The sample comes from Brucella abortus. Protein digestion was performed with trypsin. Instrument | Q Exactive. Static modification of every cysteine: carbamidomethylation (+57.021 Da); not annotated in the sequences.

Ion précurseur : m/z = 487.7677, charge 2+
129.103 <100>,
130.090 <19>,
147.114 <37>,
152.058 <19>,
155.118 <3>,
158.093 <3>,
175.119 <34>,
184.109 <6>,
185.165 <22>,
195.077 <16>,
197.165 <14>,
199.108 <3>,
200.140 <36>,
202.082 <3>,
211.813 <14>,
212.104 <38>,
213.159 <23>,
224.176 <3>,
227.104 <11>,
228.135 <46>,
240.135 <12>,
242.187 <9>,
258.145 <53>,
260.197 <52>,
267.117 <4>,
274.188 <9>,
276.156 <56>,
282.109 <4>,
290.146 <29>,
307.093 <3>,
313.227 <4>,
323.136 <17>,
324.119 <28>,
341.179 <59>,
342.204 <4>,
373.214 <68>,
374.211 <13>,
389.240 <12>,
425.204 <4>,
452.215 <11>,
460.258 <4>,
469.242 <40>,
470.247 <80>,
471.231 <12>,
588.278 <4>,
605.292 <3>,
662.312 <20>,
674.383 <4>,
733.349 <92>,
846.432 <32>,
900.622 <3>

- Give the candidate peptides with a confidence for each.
  KIAGLSDDR
Confidence in the match: near certain, 99%
Other contenders: none

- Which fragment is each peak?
  158.093: y1-NH3, 175.119: y1, 224.176: b2-H2O, 242.187: b2, 290.146: y2, 313.227: b3, 605.292: y5, 662.312: y6, 733.349: y7, 846.432: y8